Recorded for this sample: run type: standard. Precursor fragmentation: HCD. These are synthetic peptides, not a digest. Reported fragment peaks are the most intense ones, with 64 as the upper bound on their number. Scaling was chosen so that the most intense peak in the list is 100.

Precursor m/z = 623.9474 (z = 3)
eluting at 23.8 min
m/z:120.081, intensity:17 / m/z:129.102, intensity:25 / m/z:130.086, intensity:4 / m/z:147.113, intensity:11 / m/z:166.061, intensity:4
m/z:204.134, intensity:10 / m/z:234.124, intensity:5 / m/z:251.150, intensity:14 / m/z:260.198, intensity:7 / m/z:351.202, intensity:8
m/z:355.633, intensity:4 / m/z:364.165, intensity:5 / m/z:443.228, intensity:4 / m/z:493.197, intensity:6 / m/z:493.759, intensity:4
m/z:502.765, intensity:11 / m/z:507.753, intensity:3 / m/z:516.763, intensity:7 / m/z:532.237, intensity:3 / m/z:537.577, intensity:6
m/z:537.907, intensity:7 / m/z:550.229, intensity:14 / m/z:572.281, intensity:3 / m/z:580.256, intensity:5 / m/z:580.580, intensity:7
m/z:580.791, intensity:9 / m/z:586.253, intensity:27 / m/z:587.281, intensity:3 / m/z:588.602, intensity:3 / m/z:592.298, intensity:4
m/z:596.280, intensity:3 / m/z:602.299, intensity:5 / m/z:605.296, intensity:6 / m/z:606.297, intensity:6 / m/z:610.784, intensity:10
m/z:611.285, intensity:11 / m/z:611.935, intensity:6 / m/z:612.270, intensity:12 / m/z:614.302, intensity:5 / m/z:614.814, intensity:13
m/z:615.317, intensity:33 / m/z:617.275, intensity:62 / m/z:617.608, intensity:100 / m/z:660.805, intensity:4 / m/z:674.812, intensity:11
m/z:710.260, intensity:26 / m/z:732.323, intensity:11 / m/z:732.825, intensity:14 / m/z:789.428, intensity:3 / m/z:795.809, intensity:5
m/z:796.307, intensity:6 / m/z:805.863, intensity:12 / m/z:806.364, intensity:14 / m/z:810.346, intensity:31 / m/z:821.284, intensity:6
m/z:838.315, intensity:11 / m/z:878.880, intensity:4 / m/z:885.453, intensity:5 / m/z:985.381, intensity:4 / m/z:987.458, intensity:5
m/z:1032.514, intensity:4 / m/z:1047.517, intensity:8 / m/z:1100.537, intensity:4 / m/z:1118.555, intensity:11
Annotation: {"120.081": "imm. F", "129.102": "y1-18", "130.086": "y1-17", "147.113": "y1", "204.134": "y2", "251.150": "b2", "355.633": "y6^2", "364.165": "y3", "443.228": "b7^2", "493.197": "y8^2", "507.753": "b8-18^2", "516.763": "b8^2", "550.229": "y5", "572.281": "b9-17^2", "580.791": "b9^2", "586.253": "y14^3", "660.805": "b10^2", "710.260": "y6", "810.346": "y13^2", "821.284": "y7-17", "838.315": "y7", "878.880": "y14^2", "885.453": "b7", "985.381": "y8", "1032.514": "b8"}
Leading candidate: IHTKEEFFQC[+57.0215]GEC[+57.0215]GK (99%)
Mods: carbamidomethylation on C10 and carbamidomethylation on C13
Elemental formula: C80H120N22O26S2
Backbone bonds with an ion: 9 of 14
Order not fixed by the main ion series: T3-F7, G11-E12